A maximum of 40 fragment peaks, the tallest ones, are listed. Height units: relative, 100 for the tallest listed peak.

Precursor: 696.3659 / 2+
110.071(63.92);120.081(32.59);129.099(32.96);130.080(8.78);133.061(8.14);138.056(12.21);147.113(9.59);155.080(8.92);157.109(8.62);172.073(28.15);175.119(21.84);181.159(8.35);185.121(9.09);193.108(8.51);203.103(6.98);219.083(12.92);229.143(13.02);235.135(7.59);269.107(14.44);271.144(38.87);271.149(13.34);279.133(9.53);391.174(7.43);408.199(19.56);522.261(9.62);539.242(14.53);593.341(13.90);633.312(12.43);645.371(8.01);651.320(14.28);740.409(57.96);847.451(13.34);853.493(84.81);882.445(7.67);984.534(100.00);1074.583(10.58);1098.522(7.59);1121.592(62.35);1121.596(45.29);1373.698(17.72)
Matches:
1) NGVHMIFASFIR, 0.99
Theoretical neutral mass: 1390.7180 Da; Precursor mass error: -0.5 ppm; Matched intensity: 60%; Bond coverage: 7 of 11; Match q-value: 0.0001; Measured neutral mass: 1390.717 Da; Order taken from the database: N1-G2, A8-I11
Annotation: {"y8": 984.534, "y7": 853.493, "imm. H": 110.071, "y9": 1121.592, "y6": 740.409, "imm. F": 120.081, "b2": 172.073, "y1": 175.119, "b4": 408.199, "b5": 539.242, "int. HM": 269.107, "y5": 593.341, "y1-H2O": 157.109, "b4-NH3": 391.174}

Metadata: Peptides were produced with trypsin as the protease.